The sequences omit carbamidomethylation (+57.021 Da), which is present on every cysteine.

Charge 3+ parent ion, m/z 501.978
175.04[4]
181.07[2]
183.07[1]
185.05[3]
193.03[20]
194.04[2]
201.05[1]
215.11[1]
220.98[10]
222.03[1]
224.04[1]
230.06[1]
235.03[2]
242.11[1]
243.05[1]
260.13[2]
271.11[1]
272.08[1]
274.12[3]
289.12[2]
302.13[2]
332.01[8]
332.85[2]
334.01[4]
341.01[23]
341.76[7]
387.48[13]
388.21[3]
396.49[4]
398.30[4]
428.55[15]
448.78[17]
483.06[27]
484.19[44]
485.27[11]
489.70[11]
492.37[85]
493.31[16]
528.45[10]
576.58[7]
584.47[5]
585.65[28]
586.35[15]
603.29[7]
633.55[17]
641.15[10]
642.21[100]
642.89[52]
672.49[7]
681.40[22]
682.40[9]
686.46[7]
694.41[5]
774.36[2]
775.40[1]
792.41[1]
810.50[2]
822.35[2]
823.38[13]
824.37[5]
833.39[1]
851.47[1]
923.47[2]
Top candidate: GYLDK[Label:2H(4)]LEPSK[Label:2H(4)]ITK[Label:2H(4)]
Chance of being right: 0.99
Chemical formula: C68H102[2H]12N16O21; Theoretical neutral mass: 1502.9098 Da; Cleavages seen: 7 of 12; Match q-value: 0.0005; Precursor neutral mass: 1502.912 Da; Order not shown by the fragments: K5-L6, S9-K13
Annotated peaks: y5 584.47; y6 681.40; y6²⁺ 341.01; y9²⁺ 528.45; y10²⁺ 585.65; y11²⁺ 642.21; y11³⁺ 428.55; y12³⁺ 483.06; b2 220.98; b3 334.01; b6 694.41; b7 823.38; y11-H2O²⁺ 633.55; a2 193.03; y6 M+1 682.40; b7 M+1 824.37

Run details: The sample was taken from Homo sapiens. The sample: strain: 293T; material: cell lysate; extract: streptavidin affinity purification. Protease used: trypsin. The peptides were measured on LTQ Orbitrap Velos. MS2 resolution: low (0.5 m/z tolerance).